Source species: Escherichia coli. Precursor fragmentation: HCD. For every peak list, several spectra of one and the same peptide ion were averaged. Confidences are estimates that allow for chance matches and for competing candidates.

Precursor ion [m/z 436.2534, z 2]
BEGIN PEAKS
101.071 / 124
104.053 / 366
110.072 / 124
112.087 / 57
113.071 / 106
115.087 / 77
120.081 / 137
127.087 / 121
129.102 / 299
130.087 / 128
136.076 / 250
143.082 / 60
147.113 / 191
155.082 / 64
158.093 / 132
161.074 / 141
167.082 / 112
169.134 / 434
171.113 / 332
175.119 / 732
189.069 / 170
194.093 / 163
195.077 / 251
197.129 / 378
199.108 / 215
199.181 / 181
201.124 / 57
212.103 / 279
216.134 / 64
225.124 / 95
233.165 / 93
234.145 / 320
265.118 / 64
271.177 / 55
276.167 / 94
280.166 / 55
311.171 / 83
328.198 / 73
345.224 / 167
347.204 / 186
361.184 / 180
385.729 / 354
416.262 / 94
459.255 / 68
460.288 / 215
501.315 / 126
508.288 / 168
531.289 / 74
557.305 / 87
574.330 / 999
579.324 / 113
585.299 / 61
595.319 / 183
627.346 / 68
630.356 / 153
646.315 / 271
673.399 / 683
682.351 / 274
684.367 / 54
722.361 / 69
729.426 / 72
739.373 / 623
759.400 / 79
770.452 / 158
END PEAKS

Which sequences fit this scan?
TPVNLATR
Probability correct: 0.99

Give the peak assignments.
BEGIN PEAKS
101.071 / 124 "unassigned"
104.053 / 366 "unassigned"
110.072 / 124 "unassigned"
112.087 / 57 "imm(R-17)"
113.071 / 106 "unassigned"
115.087 / 77 "unassigned"
120.081 / 137 "unassigned"
127.087 / 121 "unassigned"
129.102 / 299 "unassigned"
130.087 / 128 "unassigned"
136.076 / 250 "unassigned"
143.082 / 60 "unassigned"
147.113 / 191 "unassigned"
155.082 / 64 "unassigned"
158.093 / 132 "y1-17"
161.074 / 141 "unassigned"
167.082 / 112 "unassigned"
169.134 / 434 "unassigned"
171.113 / 332 "a2"
175.119 / 732 "y1"
189.069 / 170 "unassigned"
194.093 / 163 "unassigned"
195.077 / 251 "unassigned"
197.129 / 378 "unassigned"
199.108 / 215 "b2"
199.181 / 181 "unassigned"
201.124 / 57 "unassigned"
212.103 / 279 "unassigned"
216.134 / 64 "unassigned"
225.124 / 95 "unassigned"
233.165 / 93 "unassigned"
234.145 / 320 "unassigned"
265.118 / 64 "unassigned"
271.177 / 55 "unassigned"
276.167 / 94 "y2"
280.166 / 55 "b3-18"
311.171 / 83 "PVN internal"
328.198 / 73 "y6-18(2+)"
345.224 / 167 "unassigned"
347.204 / 186 "y3"
361.184 / 180 "unassigned"
385.729 / 354 "y7(2+)"
416.262 / 94 "unassigned"
459.255 / 68 "unassigned"
460.288 / 215 "y4"
501.315 / 126 "unassigned"
508.288 / 168 "unassigned"
531.289 / 74 "unassigned"
557.305 / 87 "y5-17"
574.330 / 999 "y5"
579.324 / 113 "unassigned"
585.299 / 61 "unassigned"
595.319 / 183 "unassigned"
627.346 / 68 "unassigned"
630.356 / 153 "unassigned"
646.315 / 271 "unassigned"
673.399 / 683 "y6"
682.351 / 274 "unassigned"
684.367 / 54 "unassigned"
722.361 / 69 "unassigned"
729.426 / 72 "unassigned"
739.373 / 623 "unassigned"
759.400 / 79 "unassigned"
770.452 / 158 "y7"
END PEAKS

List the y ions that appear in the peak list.
y1, y2, y3, y4, y5, y6 and y7.